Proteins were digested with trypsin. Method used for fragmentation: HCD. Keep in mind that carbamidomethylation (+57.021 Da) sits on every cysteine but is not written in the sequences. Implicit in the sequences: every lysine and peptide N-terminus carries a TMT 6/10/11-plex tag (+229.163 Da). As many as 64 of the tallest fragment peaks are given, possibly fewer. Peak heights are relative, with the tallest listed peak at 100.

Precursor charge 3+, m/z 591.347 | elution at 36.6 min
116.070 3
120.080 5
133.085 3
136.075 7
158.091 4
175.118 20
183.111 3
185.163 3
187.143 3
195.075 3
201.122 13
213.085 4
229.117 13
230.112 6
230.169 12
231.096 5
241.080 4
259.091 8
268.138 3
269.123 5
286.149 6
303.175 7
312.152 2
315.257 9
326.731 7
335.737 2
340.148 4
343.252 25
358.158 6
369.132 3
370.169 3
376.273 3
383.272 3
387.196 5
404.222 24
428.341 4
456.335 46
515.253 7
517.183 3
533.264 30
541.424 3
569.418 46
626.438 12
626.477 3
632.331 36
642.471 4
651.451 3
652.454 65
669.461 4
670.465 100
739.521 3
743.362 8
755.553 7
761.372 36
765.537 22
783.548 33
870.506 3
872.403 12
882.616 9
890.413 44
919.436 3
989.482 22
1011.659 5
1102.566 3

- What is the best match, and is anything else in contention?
  ILITIVEEVETQR
Assignment confidence: confident, 99%

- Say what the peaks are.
  158.091 = y1-NH3; 175.118 = y1; 201.122 = int VE-CO; 213.085 = int ET-H2O; 229.117 = int VE; 230.112 = int TQ; 230.169 = cleaved tag; 231.096 = int ET; 241.080 = int EE-H2O; 259.091 = int EE; 286.149 = y2-NH3; 303.175 = y2; 315.257 = a1; 340.148 = int VEE-H2O; 343.252 = b1; 358.158 = int VEE; 387.196 = y3-NH3; 404.222 = y3; 428.341 = a2; 456.335 = b2; 515.253 = y4-H2O; 533.264 = y4; 541.424 = a3; 569.418 = b3; 632.331 = y5; 642.471 = a4; 652.454 = b4-H2O; 670.465 = b4; 743.362 = y6-H2O; 755.553 = a5; 761.372 = y6; 765.537 = b5-H2O; 783.548 = b5; 872.403 = y7-H2O; 882.616 = b6; 890.413 = y7; 989.482 = y8; 1011.659 = b7; 1102.566 = y9

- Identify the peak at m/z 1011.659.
  What appears at m/z 1011.659 is b7, namely the first 7 residues (ILITIVE), charge 1+.

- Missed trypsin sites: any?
  None were missed.

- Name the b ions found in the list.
  b1, b2, b3, b4, b5, b6 and b7.

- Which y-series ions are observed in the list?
  y1, y2, y3, y4, y5, y6, y7, y8 and y9.